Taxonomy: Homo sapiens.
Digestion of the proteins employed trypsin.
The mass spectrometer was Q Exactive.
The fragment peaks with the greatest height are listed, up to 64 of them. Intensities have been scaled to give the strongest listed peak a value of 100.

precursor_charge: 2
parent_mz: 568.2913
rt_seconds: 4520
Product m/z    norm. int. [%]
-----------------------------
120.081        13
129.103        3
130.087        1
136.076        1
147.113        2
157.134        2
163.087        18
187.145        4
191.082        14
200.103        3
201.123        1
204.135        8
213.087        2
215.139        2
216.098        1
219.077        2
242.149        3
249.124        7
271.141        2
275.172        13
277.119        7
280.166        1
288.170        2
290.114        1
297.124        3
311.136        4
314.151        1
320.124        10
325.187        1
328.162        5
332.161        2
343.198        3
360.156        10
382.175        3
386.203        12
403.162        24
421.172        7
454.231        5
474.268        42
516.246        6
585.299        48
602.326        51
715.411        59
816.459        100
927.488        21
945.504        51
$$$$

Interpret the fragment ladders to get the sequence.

The precursor ion (m/z 568.2913, charge 2+) has a neutral mass of 1134.568 Da.

Reading from the C-terminal end, the y series starts at water plus a proton (19.018):
y1 147.113: +128.095 = K
y2 204.135: +57.022 = G
y3 275.172: +71.037 = A
y5 474.268: +199.096 = a gap that may be A + Q (this step gives no order)
y6 602.326: +128.058 = Q
y7 715.411: +113.085 = L/I
y8 816.459: +101.048 = T
y9 945.504: +129.045 = E
The whole peptide (MH+) lies 190.07 above the last y ion, matching F with the terminal +43.01

Beginning at a proton (1.007), read the b ions from the N-terminus:
b1 191.082: +190.075 = F with the terminal +43.01
b2 320.124: +129.042 = E
b3 421.172: +101.048 = T

These singly charged ions give only part of the sequence: (+43.01)-FETLQ(199.096 Da)AGK. Mass does not tell L from I, so L stands for either.

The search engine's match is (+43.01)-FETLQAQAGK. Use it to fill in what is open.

The gap of 199.096 is AQ, calculated 199.096.
Peptide mass: 1134.567 Da (calculated).

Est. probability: 85%
Peak identities: 816.459 y8 | 715.411 y7 | 945.504 y9 | 602.326 y6 | 585.299 y6-NH3 | 474.268 y5 | 403.162 b3-H2O | 927.488 y9-H2O | 163.087 a1 | 191.082 b1 | 275.172 y3 | 120.081 imm. F | 386.203 y4-NH3 | 320.124 b2 | 204.135 y2 | 421.172 b3 | 516.246 b4-H2O | 328.162 internal QAQ | 187.145 internal TL-CO | 200.103 internal QA | 242.149 internal LQ | 343.198 internal TLQ | 129.103 y1-H2O | 271.141 internal AQA | 215.139 internal TL | 147.113 y1 | 325.187 internal TLQ-H2O | 130.087 y1-NH3